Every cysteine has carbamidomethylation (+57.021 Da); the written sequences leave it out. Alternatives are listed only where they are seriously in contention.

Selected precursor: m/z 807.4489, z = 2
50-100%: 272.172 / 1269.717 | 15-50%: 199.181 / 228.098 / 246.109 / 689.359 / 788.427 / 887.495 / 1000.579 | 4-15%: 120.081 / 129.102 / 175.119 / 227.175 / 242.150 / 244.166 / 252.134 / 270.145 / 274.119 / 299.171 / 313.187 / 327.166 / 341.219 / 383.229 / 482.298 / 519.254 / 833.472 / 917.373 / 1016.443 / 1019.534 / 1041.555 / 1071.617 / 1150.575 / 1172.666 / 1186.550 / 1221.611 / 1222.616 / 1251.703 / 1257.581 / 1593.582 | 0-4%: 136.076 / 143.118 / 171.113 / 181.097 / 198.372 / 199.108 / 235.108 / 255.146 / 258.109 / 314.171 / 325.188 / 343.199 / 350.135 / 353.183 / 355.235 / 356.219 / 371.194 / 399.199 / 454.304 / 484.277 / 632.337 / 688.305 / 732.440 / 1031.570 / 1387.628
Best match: SGTVPTALVVGLGEASR
Probability: 99%
Matched intensity: 52%
Cleavages seen: 11 of 16
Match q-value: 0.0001
Species: Schistosoma mansoni
Order taken from the database: S1-T3, G13-S16
What each peak is: 1269.72: y13 | 788.43: y8 | 887.50: y9 | 228.10: b3-H2O | 689.36: y7 | 1000.58: y10 | 246.11: b3 | 1071.62: y11 | 175.12: y1 | 1172.67: y12 | 383.23: PTAL internal | 482.30: PTALV internal | 327.17: b4-H2O | 519.25: y5 | 270.15: PTA internal | 252.13: PTA-H2O internal | 1251.70: y13-H2O | 171.11: GL internal | 371.19: LGEA internal | 199.11: PT internal | 258.11: GEA internal | 181.10: PT-H2O internal | 632.34: y6 | 143.12: GL-CO internal
Likely interfering peptide: LIEAGIVNDWDDPR (2+), giving 227.18: b2 | 272.17: y2 | 356.22: b3 | 484.28: b5 | 688.31: y5 | 917.37: y7 | 1016.44: y8 | 1186.55: y10 | 1257.58: y11

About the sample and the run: The biological material was derived from Schistosoma mansoni. The sample: material: esophageal fragment; time: adult, 45 days after mouse infection. Protease for the digest: trypsin.